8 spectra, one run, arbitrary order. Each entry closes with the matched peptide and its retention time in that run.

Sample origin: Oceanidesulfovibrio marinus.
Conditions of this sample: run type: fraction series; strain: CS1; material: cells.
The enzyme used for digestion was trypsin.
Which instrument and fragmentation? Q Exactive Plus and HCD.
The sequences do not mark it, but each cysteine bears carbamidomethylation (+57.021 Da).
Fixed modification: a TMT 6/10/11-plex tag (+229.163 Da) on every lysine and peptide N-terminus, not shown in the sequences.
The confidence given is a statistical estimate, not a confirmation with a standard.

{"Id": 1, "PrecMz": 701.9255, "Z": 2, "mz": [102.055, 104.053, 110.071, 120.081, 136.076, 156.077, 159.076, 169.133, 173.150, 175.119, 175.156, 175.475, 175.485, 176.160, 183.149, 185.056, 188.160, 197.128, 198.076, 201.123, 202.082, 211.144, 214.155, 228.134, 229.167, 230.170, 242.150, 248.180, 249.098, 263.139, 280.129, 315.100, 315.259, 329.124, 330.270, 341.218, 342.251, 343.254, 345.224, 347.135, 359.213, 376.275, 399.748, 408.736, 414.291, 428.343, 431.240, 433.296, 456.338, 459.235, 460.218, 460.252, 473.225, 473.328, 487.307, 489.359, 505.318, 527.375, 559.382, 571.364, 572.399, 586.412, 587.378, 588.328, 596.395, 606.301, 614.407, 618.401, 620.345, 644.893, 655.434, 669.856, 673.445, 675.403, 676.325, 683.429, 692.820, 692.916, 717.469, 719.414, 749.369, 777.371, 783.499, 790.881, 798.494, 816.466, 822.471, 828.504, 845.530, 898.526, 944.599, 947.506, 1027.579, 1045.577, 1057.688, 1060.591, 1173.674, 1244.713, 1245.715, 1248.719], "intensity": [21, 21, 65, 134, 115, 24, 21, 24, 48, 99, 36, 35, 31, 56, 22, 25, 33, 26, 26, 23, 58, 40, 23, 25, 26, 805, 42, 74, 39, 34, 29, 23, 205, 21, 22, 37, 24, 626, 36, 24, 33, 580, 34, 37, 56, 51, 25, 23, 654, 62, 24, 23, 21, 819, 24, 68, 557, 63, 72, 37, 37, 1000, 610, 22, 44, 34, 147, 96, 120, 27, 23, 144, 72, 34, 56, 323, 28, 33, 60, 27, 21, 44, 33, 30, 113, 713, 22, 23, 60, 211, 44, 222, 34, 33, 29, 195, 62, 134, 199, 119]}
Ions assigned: 376.275: y1 +K; 505.318: y2 +E; 620.345: y3 +D; 719.414: y4 +V; 816.466: y5 +P; 408.736: y5^2+; 947.506: y6 +M; 1060.591: y7 +L; 343.254: b1 +L; 456.338: b2 +L; 587.378: b3 +M; 783.499: b5 +PV; 898.526: b6 +D; 487.307: y2-18; 315.259: a1; 428.343: a2; 559.382: a3; 692.916: precursor-18^2+; 169.133: int. PV-28; 197.128: int. PV; 102.055: E immonium; 104.053: M immonium; 230.170: cleaved tag
Candidate peptides:
- LLMPVDEK [very high]
Eluted at 43.3 min

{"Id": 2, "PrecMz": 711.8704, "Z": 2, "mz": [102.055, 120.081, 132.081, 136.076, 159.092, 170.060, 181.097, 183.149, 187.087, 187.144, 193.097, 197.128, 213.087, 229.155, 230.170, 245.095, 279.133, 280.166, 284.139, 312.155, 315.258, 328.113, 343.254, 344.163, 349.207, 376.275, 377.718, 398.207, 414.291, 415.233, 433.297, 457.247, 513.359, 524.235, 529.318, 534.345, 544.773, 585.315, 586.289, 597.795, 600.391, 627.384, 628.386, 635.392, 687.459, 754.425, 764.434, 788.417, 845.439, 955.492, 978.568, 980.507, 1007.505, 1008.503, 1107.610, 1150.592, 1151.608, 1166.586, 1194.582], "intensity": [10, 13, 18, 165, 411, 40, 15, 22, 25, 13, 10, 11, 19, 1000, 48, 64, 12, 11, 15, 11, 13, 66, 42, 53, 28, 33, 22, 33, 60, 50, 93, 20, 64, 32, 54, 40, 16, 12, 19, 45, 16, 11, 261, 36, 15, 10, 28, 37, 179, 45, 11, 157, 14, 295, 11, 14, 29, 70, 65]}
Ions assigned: 229.155: y2 +PL; 415.233: y3 +W; 343.254: b1 +L; 414.291: b2 +A; 513.359: b3 +V; 628.386: b4 +D; 788.417: b5 +C; 845.439: b6 +G; 1008.503: b7 +Y; 1194.582: b8 +W; 315.258: a1; 600.391: a4; 980.507: a7; 1166.586: a8; 284.139: int. WP; 136.076: Y immonium; 159.092: W immonium; 230.170: cleaved tag
Candidate peptides:
- LAVDCGYWPL [very high]
Eluted at 57.2 min

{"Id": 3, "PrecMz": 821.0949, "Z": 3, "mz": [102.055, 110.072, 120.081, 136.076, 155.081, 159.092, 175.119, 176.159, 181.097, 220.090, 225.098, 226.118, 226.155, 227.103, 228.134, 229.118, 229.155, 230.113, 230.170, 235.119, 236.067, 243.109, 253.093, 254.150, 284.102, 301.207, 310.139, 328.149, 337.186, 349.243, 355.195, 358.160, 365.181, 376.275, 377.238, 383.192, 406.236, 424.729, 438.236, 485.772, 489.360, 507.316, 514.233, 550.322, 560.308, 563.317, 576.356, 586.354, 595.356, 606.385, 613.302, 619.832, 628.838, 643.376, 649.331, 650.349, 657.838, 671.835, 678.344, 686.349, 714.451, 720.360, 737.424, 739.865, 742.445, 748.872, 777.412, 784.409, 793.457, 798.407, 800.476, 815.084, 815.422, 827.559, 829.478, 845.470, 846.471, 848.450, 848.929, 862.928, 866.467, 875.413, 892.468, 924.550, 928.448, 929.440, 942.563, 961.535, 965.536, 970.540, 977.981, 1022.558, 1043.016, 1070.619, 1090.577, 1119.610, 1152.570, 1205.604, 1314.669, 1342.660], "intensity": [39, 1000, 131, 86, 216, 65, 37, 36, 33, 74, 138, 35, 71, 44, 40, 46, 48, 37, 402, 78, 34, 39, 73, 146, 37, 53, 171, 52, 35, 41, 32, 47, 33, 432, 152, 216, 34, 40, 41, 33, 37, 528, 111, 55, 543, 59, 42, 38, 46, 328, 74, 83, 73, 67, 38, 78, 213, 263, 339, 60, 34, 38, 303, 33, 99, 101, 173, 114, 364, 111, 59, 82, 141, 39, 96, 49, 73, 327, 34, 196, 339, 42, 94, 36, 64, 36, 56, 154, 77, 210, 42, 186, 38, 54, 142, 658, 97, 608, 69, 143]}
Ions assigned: 376.275: y1 +K; 507.316: y2 +M; 606.385: y3 +V; 737.424: y4 +M; 866.467: y5 +Q(deam); 965.536: y6 +V; 1022.558: y7 +G; 1119.610: y8 +P; 560.308: y8^2+; 628.838: y9^2+ +H; 686.349: y10^2+ +D; 892.468: y14^2+; 1043.016: y16^2+ +WD; 377.238: b1 +F; 563.317: b2 +W; 678.344: b3 +D; 777.412: b4 +V; 848.450: b5 +A; 961.535: b6 +L; 1090.577: b7 +E; 1205.604: b8 +D; 1342.660: b9 +H; 671.835: b9^2+; 720.360: b10^2+ +P; 748.872: b11^2+ +G; 798.407: b12^2+ +V; 862.928: b13^2+ +Q(deam); 928.448: b14^2+ +M; 977.981: b15^2+ +V; 739.865: b11-18^2+; 349.243: a1; 650.349: a3; 1314.669: a9; 815.084: precursor-18^3+; 815.422: precursor-17^3+; 155.081: int. PG; 225.098: int. DH-28; 229.118: int. VQ(deam); 235.119: int. HP; 253.093: int. DH; 254.150: int. PGV; 358.160: int. LED; 383.192: int. PGVQ(deam); 514.233: int. PGVQ(deam)M; 613.302: int. PGVQ(deam)MV; 102.055: E immonium; 110.072: H immonium; 120.081: F immonium; 159.092: W immonium; 230.170: cleaved tag
Candidate peptides:
- FWDVALEDHPGVQ(deam)MVMK [very high]
Eluted at 53.5 min

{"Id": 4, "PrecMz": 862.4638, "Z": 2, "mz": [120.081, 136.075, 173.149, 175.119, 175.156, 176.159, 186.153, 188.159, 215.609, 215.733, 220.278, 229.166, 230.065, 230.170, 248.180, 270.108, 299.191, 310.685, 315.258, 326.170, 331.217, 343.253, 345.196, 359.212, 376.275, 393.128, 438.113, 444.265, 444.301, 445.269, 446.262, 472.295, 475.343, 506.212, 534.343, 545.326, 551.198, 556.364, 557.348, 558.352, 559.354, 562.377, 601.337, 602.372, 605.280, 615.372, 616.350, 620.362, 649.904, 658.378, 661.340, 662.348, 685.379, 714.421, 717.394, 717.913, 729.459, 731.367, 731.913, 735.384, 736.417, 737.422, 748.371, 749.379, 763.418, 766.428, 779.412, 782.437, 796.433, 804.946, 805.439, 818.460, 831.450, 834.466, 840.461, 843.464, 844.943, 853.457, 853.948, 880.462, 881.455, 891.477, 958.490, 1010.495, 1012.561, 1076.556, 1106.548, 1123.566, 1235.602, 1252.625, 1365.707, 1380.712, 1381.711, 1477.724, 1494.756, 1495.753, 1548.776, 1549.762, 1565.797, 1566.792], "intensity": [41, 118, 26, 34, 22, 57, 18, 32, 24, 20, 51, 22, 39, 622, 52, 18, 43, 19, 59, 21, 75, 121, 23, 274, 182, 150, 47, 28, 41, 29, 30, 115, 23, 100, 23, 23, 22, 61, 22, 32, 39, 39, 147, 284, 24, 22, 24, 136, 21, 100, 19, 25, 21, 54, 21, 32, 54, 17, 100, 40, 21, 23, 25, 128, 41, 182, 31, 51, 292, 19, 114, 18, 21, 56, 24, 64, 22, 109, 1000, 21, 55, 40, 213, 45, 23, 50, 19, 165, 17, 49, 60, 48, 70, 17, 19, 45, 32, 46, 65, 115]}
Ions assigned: 766.428: y4; 881.455: y5 +D; 1010.495: y6 +E; 1252.625: y8 +EL; 1365.707: y9 +I; 359.212: b1 +E; 472.295: b2 +I; 601.337: b3 +E; 714.421: b4 +L; 843.464: b5 +E; 958.490: b6 +D; 658.378: b7^2+ +K; 731.913: b8^2+ +F; 796.433: b9^2+ +E; 1106.548: y7-17; 1235.602: y8-17; 331.217: a1; 444.301: a2; 853.457: precursor-18^2+; 853.948: precursor-17^2+; 620.362: int. DKF; 120.081: F immonium; 230.170: cleaved tag
Candidate peptides:
- EIELEDKFEN [very high]
Eluted at 39.4 min

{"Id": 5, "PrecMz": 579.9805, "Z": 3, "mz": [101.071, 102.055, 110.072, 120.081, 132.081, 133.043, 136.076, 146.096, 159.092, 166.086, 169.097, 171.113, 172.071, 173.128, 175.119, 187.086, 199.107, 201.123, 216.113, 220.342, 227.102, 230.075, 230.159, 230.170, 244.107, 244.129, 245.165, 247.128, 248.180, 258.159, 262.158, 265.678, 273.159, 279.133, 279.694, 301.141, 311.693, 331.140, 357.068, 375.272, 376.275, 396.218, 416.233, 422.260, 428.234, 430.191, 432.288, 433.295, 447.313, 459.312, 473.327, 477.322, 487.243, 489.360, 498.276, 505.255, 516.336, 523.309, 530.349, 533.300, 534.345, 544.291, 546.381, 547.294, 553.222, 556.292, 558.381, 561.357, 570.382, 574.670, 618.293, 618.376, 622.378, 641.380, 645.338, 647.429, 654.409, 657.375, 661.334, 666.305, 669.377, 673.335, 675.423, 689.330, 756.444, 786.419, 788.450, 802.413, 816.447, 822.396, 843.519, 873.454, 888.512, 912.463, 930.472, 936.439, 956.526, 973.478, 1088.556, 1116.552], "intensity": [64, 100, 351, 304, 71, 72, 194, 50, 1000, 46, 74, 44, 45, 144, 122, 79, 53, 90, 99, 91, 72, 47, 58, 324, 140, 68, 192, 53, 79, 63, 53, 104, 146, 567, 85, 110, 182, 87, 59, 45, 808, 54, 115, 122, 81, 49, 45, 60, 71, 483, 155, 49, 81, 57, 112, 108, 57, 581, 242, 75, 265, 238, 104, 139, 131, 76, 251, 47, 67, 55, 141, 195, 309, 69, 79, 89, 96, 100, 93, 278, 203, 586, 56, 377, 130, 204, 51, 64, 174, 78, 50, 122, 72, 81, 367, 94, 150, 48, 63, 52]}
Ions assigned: 376.275: y1 +K; 523.309: y2 +M(ox); 262.158: y2^2+; 622.378: y3 +V; 311.693: y3^2+; 533.300: y7^2+; 416.233: b2 +AN(deam); 544.291: b3 +Q; 673.335: b4 +E; 786.419: b5 +I; 873.454: b6 +S; 930.472: b7 +G; 1116.552: b8 +W; 459.312: y2-64; 230.159: y2-64^2+; 558.381: y3-64; 279.694: y3-64^2+; 396.218: y4-17^2+; 888.512: y6-64; 912.463: b7-18; 645.338: a4; 1088.556: a8; 331.140: int. SGW; 101.071: Q immonium; 102.055: E immonium; 159.092: W immonium; 230.170: cleaved tag
Candidate peptides:
- AN(deam)QEISGWVM(ox)K [high]
Eluted at 36.8 min

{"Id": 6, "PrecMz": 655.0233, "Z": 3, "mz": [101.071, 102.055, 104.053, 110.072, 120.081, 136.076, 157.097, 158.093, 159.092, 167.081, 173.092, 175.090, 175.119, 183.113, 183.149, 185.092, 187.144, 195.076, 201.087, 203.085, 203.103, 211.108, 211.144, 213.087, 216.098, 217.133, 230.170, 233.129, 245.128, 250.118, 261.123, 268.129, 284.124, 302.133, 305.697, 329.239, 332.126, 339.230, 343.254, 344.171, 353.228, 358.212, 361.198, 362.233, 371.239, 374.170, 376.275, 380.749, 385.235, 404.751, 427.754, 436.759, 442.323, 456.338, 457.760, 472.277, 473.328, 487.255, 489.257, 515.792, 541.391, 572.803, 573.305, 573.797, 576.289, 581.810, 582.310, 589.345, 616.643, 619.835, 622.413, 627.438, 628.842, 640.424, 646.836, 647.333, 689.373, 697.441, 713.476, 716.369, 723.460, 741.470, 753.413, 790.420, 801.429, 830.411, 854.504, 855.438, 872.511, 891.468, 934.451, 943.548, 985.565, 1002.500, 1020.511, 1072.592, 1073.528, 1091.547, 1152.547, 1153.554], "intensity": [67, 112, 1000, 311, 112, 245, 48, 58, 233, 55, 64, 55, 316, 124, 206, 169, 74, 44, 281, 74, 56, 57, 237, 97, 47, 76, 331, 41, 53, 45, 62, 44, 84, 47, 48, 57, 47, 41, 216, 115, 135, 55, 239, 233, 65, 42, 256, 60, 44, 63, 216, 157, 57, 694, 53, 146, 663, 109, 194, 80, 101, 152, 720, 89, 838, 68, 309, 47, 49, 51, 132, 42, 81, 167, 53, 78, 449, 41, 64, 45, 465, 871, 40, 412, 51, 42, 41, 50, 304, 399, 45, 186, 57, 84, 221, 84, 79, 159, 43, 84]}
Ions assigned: 175.119: y1 +R; 361.198: y2 +W; 489.257: y3 +Q; 576.289: y4 +S; 689.373: y5 +I; 790.420: y6 +T; 891.468: y7 +T; 1020.511: y8 +E; 1091.547: y9 +A; 343.254: b1 +I; 456.338: b2 +I; 640.424: b4 +PS; 741.470: b5 +T; 872.511: b6 +M; 943.548: b7 +A; 1072.592: b8 +E; 158.093: y1-17; 344.171: y2-17; 1002.500: y8-18; 1073.528: y9-18; 622.413: b4-18; 723.460: b5-18; 854.504: b6-18; 713.476: a5; 157.097: int. PS-28; 167.081: int. PS-18; 173.092: int. AE-28; 175.090: int. MA-28; 183.149: int. IP-28; 185.092: int. PS; 201.087: int. AE; 203.085: int. MA; 203.103: int. TT; 211.144: int. IP; 216.098: int. SQ; 284.124: int. AET-18; 302.133: int. AET; 332.126: int. MAE; 101.071: Q immonium; 102.055: E immonium; 104.053: M immonium; 159.092: W immonium; 230.170: cleaved tag
Candidate peptides:
- IIPSTMAETTISQWR [very high]
Eluted at 49.5 min

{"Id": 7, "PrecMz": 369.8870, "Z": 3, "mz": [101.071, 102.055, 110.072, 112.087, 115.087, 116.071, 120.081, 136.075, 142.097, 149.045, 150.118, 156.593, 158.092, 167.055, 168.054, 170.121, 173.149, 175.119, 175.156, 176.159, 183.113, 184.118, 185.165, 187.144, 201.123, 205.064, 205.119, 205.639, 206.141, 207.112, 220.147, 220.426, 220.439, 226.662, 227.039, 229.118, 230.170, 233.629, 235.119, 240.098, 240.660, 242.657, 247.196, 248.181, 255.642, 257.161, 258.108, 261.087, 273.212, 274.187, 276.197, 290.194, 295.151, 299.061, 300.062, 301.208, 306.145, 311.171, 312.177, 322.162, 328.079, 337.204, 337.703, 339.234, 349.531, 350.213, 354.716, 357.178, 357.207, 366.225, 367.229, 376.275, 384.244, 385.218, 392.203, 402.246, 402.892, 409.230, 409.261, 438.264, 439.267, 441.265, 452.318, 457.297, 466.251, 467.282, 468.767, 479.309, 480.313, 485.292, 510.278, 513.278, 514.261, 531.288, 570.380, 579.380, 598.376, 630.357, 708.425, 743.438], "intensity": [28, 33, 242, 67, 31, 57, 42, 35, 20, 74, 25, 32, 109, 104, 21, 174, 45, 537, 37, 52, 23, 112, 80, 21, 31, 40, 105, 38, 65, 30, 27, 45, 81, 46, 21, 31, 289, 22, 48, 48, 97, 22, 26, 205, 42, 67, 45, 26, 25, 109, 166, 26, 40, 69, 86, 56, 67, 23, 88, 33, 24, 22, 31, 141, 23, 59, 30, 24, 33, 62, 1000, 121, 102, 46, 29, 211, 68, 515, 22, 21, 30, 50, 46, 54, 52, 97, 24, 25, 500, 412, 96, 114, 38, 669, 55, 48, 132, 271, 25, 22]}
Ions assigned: 175.119: y1 +R; 312.177: y2 +H; 156.593: y2^2+; 409.230: y3 +P; 205.119: y3^2+; 510.278: y4 +T; 255.642: y4^2+; 384.244: b2 +PG; 485.292: b3 +T; 598.376: b4 +I; 158.092: y1-17; 295.151: y2-17; 392.203: y3-17; 467.282: b3-18; 457.297: a3; 570.380: a4; 110.072: H immonium; 112.087: R-17 immonium; 230.170: cleaved tag
Candidate peptides:
- PGTITPHR [very high]
Eluted at 12.8 min

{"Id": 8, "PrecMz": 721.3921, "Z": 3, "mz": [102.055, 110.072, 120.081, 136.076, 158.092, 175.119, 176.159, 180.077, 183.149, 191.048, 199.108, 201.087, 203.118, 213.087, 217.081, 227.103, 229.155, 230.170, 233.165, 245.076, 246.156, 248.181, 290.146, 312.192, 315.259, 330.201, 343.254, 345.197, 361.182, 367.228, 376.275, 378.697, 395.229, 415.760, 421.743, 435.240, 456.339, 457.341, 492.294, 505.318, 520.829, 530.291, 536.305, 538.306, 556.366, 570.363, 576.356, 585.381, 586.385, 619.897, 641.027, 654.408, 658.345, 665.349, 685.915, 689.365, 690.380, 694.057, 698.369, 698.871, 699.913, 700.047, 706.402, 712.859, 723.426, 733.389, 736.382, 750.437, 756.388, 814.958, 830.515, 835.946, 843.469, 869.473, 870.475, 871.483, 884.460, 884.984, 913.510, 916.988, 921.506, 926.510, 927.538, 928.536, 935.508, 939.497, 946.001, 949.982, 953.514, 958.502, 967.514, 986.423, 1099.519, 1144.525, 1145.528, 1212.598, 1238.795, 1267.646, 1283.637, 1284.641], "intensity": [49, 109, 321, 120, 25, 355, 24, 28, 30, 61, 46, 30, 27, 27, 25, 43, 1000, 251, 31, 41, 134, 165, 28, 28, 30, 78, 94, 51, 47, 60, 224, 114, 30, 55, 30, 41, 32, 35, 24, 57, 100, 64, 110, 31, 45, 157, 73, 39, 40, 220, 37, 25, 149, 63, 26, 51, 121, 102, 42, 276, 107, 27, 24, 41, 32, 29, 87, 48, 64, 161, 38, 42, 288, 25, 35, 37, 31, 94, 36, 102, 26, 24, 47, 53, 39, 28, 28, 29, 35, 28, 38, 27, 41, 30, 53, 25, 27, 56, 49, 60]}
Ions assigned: 229.155: y2 +PL; 330.201: y3 +T; 345.197: b1 +D; 830.515: b4 +AGK; 415.760: b4^2+; 520.829: b6^2+ +PL; 570.363: b7^2+ +V; 1238.795: b8 +V; 619.897: b8^2+; 699.913: b9^2+ +C; 750.437: b10^2+ +T; 814.958: b11^2+ +E; 843.469: b12^2+ +G; 916.988: b13^2+ +M(ox); 967.514: b14^2+ +T; 312.192: y3-18; 958.502: b14-18^2+; 102.055: E immonium; 230.170: cleaved tag
Candidate peptides:
- DAGKPLVVCTEGM(ox)TPL [very high]
Eluted at 40.0 min